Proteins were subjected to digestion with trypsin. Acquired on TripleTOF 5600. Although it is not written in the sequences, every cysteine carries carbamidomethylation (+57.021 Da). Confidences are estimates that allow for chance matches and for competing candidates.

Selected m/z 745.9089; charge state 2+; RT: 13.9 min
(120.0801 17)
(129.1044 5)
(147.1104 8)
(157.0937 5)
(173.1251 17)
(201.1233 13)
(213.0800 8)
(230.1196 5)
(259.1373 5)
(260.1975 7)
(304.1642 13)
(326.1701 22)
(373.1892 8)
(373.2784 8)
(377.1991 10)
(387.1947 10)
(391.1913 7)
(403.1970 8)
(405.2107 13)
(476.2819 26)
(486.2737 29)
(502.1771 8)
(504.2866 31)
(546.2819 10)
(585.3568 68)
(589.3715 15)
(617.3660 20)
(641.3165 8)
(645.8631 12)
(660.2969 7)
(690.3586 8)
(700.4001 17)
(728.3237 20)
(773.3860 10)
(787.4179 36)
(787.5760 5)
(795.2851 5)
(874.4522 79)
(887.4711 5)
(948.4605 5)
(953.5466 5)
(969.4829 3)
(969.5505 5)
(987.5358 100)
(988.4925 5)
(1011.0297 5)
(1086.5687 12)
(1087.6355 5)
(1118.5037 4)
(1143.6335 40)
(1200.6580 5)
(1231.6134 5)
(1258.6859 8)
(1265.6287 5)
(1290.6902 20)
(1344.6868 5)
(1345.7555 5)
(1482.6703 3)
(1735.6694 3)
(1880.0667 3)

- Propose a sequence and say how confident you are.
  SLFGVLSSDPDIIK
Confidence: very strong

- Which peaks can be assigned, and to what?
  120.0801: imm(F) | 147.1104: y1 | 173.1251: a2 | 201.1233: b2 | 260.1975: y2 | 304.1642: int FGV | 326.1701: int PDI | 373.2784: y3 | 405.2107: b4 | 486.2737: b5-H2O | 504.2866: b5 | 585.3568: y5 | 589.3715: a6 | 617.3660: b6 | 645.8631: y12++ | 700.4001: y6 | 787.4179: y7 | 874.4522: y8 | 987.5358: y9 | 1143.6335: y11 | 1231.6134: b12 | 1290.6902: y12 | 1344.6868: b13

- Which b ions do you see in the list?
  b2, b4, b5, b6, b12 and b13.

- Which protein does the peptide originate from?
  Protein PAT1 homolog (PAT1, Q0WPK4), residues 617 to 630; it is shared, with other genes numbering 2.